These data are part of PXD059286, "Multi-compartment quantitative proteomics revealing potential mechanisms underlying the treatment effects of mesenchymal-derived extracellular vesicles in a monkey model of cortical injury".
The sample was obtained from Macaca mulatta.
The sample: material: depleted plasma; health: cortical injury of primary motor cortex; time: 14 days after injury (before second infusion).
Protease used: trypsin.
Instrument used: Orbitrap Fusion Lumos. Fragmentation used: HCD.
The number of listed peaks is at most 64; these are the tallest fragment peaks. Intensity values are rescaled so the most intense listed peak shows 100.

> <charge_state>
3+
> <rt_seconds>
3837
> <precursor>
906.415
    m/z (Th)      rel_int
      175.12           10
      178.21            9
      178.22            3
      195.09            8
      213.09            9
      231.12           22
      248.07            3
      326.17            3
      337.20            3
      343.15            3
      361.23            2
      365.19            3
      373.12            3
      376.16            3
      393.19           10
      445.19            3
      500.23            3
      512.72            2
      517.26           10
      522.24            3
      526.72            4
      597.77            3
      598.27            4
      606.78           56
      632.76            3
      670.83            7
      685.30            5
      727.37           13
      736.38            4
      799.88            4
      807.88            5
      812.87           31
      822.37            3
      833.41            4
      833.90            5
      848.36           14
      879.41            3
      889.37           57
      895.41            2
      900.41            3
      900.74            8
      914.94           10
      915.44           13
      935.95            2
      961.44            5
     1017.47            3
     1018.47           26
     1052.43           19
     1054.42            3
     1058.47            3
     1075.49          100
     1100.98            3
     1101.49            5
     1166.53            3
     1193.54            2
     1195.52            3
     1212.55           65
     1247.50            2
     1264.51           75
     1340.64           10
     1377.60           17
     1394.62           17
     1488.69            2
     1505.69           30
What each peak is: {"175.12": "y1", "393.19": "y3", "522.24": "y4", "685.30": "y5", "848.36": "y6", "961.44": "y7", "1018.47": "y8", "1075.49": "y9", "1212.55": "y10", "606.78": "y10++", "1340.64": "y11", "670.83": "y11++", "727.37": "y12++", "833.41": "y14++", "914.94": "y15++", "248.07": "b2", "517.26": "b4", "889.37": "b7", "445.19": "b7++", "1052.43": "b8", "526.72": "b8++", "1264.51": "b10", "632.76": "b10++", "1377.60": "b11", "1505.69": "b12", "1058.47": "y9-NH3", "1195.52": "y10-NH3", "597.77": "y10-H2O++", "343.15": "b3-H2O", "500.23": "b4-NH3", "812.87": "b13-H2O++", "900.41": "prec-H2O+++", "900.74": "prec-NH3+++", "195.09": "int. HG", "213.09": "int. PD", "326.17": "int. PDI", "365.19": "int. HGGL", "373.12": "int. PC[+57.0215]D", "598.27": "y10-H2O++ 13C", "833.90": "y14++ 13C", "915.44": "y15++ 13C"}
Proposed sequence: C[+57.0215]SLRPC[+57.0215]DYPDIKHGGLYYESMR (prob. 99%)
Modified residues: carbamidomethylation on C1 and carbamidomethylation on C6 | Formula: C117H177N33O36S3 | Matched intensity: 86% | Backbone bonds with an ion: 15 of 21 | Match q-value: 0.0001 | Observed mass: 2716.223 Da